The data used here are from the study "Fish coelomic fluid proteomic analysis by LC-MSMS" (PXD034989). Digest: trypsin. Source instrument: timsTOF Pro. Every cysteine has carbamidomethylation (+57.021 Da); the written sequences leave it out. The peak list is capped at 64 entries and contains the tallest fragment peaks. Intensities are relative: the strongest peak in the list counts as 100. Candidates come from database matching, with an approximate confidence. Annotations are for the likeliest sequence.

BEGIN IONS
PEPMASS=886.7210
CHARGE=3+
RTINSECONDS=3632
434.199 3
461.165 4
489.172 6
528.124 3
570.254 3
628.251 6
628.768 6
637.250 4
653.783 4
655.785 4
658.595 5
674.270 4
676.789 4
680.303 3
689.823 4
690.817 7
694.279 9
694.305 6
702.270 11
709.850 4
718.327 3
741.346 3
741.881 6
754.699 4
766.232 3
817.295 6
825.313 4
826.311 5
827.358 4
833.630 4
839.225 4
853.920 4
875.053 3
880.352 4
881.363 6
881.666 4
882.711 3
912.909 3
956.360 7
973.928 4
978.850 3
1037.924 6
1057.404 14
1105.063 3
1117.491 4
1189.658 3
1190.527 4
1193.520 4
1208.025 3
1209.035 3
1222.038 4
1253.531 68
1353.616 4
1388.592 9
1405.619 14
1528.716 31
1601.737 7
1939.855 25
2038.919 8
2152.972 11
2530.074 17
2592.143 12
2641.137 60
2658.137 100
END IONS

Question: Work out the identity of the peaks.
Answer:
- y5, 694.28
- y6 +M, 825.31
- y7 +M, 956.36
- y8 +T, 1057.40
- y10 +PV, 1253.53
- y15++, 912.91
- y16 +D, 1939.86
- y17 +V, 2038.92
- y18 +N, 2152.97
- y20++ +DF, 1208.03
- y21 +D, 2530.07
- b11++, 653.78
- b12 +V, 1405.62
- b14 +PV, 1601.74
- b6-NH3, 702.27
- b7-NH3, 817.30
- b12-NH3, 1388.59
- b12-H2O++, 694.31
- b17-H2O++, 973.93
- prec, 2658.14

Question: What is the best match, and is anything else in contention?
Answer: {"QDDFNVDENTKVPVTMMNM[Oxidation]EER": "95%"}